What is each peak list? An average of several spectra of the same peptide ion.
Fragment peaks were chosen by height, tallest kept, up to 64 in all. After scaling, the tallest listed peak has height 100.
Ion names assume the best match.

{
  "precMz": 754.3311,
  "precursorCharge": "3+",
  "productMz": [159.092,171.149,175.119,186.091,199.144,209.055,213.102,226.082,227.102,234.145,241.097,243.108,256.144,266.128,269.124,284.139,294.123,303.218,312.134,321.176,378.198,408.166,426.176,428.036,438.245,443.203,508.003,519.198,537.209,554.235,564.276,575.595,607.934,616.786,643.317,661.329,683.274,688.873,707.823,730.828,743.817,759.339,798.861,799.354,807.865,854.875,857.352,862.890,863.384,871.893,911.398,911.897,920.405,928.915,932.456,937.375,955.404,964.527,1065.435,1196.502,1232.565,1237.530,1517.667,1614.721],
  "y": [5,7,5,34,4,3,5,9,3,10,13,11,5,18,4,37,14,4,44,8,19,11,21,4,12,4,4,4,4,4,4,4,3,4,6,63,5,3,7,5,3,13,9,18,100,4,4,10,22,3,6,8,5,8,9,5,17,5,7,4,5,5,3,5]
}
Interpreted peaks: y2 (234.15), y3 (321.18), y4 (378.20), y5 (564.28), y6 (661.33), y8 (932.46), y11 (1232.57), y11^2 (616.79), y13^2 (730.83), y14 (1517.67), y14^2 (759.34), y15 (1614.72), y15^2 (807.87), y16^2 (871.89), y17^2 (928.92), b4 (519.20), y6-H2O (643.32), y15-H2O^2 (798.86), y15-NH3^2 (799.35), y16-H2O^2 (862.89), y16-NH3^2 (863.38), y17-NH3^2 (920.41), internal GQ (186.09), internal NQ (243.11), internal PW-CO (256.14), internal PGN (269.12), internal PW (284.14), immonium W (159.09)
Suggested sequence: M(ox)AWNQPGNNGQDRDPWGSSK - medium; else MAW(ox)NQPGNNGQDRDPWGSSK - very low
Protein: Modulator of FtsH protease HflK (hflK, P0ABC7) | Location: 1-20

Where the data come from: Sample from Escherichia coli. Fragmented by HCD.